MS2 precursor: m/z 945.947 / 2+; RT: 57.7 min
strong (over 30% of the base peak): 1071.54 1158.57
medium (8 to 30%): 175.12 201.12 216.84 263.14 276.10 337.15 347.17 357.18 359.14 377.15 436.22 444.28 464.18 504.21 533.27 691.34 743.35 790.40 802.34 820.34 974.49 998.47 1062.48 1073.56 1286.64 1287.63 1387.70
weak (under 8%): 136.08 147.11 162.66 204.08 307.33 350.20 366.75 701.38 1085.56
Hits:
1) DIQM[Oxidation]TQSPST[Dehydrated]LSASVGDR (prob. 0.45)
2) DIQM[Oxidation]TQSPS[Dehydrated]TLSASVGDR (prob. 0.40)
The fragments leave the site open.
Annotation, assuming the first:
- y1+, 175.12
- a2+, 201.12
- QM[Oxidation] internal, 276.10
- y3+, 347.17
- b3+, 357.18
- QM[Oxidation]T-H2O internal, 359.14
- QM[Oxidation]T internal, 377.15
- M[Oxidation]TQS internal, 464.18
- b4+, 504.21
- y5+, 533.27
- y7+, 691.34
- b7-H2O+, 802.34
- b7+, 820.34
- y10+, 974.49
- y11+, 1071.54
- y12+, 1158.57
- y13+, 1286.64
- y14+, 1387.70

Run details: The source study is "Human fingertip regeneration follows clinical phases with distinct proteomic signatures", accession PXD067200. organism=Homo sapiens. Sample conditions: material: wound fluid; clinical group: fingertip amputation wound; treatment: silicone finger cap. Proteins were subjected to digestion with trypsin. Data were collected on Q Exactive HF.